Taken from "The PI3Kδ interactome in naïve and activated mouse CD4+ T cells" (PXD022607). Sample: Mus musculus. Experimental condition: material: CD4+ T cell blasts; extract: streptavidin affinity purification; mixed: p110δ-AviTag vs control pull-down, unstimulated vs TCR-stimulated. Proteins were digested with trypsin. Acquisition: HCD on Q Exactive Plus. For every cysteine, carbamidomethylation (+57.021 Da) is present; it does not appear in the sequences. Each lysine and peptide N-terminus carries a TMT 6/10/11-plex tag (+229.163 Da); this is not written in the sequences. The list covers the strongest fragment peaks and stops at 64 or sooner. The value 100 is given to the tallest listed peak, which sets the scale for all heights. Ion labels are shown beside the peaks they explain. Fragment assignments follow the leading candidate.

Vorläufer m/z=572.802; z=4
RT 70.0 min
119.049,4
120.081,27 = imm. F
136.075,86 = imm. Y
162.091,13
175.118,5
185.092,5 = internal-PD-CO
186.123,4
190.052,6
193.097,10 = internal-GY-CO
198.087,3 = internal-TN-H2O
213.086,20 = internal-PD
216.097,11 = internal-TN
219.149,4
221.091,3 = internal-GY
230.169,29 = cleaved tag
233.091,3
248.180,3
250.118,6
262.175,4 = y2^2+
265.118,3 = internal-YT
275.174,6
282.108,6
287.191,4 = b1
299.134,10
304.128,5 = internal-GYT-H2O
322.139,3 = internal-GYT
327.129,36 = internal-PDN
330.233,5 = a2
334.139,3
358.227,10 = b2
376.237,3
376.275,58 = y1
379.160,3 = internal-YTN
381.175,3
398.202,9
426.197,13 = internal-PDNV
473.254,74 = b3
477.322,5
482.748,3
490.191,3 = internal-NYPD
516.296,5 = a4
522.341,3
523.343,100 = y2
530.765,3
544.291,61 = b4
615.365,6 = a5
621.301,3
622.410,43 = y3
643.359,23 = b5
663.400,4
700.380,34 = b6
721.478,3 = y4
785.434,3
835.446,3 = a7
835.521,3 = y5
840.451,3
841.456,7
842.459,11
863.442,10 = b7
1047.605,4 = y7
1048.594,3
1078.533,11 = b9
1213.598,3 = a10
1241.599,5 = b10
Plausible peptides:
* GAN[+0.9840]AVGYTNYPDNVVFK (prob. 0.99)
PTMs: deamidation on N3
Monoisotopic mass: 2287.1890 Da
Share of listed intensity explained: 84%